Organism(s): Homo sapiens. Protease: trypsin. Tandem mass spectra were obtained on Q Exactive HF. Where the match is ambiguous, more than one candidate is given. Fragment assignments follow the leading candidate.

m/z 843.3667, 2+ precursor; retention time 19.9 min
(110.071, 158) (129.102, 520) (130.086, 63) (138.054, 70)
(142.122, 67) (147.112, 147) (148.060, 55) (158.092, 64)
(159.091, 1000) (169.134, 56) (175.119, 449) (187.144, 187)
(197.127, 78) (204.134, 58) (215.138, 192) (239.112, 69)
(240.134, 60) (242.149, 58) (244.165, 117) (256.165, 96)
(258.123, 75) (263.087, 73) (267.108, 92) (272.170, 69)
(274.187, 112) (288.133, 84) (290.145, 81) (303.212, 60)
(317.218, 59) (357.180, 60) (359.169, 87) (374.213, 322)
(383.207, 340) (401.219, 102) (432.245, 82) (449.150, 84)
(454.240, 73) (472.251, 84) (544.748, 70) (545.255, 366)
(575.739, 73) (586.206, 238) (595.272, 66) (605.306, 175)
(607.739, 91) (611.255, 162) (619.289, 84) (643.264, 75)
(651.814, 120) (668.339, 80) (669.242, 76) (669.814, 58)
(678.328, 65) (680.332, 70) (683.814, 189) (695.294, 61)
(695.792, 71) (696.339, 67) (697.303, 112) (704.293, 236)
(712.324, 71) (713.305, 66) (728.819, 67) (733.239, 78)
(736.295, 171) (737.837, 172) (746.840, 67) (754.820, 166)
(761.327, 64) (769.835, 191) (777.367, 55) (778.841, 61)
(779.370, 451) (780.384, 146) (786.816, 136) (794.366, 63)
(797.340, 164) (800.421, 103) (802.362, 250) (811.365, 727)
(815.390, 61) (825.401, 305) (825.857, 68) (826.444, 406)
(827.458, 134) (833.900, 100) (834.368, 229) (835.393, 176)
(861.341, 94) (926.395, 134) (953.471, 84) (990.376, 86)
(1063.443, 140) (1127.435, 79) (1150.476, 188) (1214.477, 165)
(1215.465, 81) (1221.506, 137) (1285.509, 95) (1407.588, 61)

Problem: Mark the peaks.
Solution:
* 148.060 = y1 +E
* 263.087 = y2 +D
* 449.150 = y4 +EG
* 586.206 = y5 +H
* 733.239 = y6 +M(ox)
* 861.341 = y7 +K
* 990.376 = y8 +E
* 1127.435 = y9 +H
* 1214.477 = y10 +S
* 607.739 = y10++
* 1285.509 = y11 +A
* 643.264 = y11++
* 736.295 = y12++ +W
* 786.816 = y13++ +T
* 215.138 = b2 +LT
* 401.219 = b3 +W
* 472.251 = b4 +A
* 696.339 = b6 +SH
* 825.401 = b7 +E
* 953.471 = b8 +K
* 619.289 = b10++ +M(ox)H
* 683.814 = b11++ +E
* 712.324 = b12++ +G
* 769.835 = b13++ +D
* 669.242 = y6-CH4SO
* 797.340 = y7-CH4SO
* 1063.443 = y9-CH4SO
* 1150.476 = y10-CH4SO
* 575.739 = y10-CH4SO++
* 1221.506 = y11-CH4SO
* 611.255 = y11-CH4SO++
* 1407.588 = y12-CH4SO
* 704.293 = y12-CH4SO++
* 754.820 = y13-CH4SO++
* 197.127 = b2-H2O
* 383.207 = b3-H2O
* 454.240 = b4-H2O
* 678.328 = b6-H2O
* 761.327 = b13-NH3++
* 187.144 = a2
* 811.365 = prec-CH4SO++
* 834.368 = prec-H2O++
* 359.169 = int. TWA
* 110.071 = immonium H
* 159.091 = immonium W

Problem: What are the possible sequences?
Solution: LTWASHEKM(ox)HEGDE - almost certain

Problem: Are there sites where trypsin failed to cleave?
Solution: The number of missed sites is 1: after K8.

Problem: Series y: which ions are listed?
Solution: y1, y2, y4, y5, y6, y7, y8, y9, y10, y11, y12 and y13.